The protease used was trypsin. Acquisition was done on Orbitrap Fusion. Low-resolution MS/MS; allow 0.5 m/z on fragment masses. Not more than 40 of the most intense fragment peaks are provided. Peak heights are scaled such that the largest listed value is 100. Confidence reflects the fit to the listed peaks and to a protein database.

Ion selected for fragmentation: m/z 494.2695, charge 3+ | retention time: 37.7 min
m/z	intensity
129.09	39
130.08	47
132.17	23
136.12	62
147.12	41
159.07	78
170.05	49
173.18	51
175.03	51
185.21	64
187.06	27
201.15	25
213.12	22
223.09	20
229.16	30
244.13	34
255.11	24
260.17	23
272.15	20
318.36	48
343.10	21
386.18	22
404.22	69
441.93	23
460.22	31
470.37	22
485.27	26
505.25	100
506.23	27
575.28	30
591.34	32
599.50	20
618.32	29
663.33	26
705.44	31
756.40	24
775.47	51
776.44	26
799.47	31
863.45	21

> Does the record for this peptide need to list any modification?
Modified: yes (oxidation on M2).

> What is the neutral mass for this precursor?
1479.787 Da, from (m/z − 1.00728) × 3.

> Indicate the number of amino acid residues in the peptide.
13 amino acid residues.

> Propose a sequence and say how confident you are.
VM(ox)RPYLSITGTAR (confidence 0.99)

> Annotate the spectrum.
136.12	Y immonium
175.03	y1
229.16	y2-NH3 or b2-H2O
386.18	b3-NH3 or y4-H2O
404.22	y4
505.25	y5
506.23	y5 M+1
618.32	y6 or b11^2
663.33	b5
705.44	y7
863.45	b7

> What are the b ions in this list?
b5 and b7.

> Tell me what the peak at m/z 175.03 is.
The annotation at m/z 175.03 is y1, which stands for the last residue (R), charge 1+.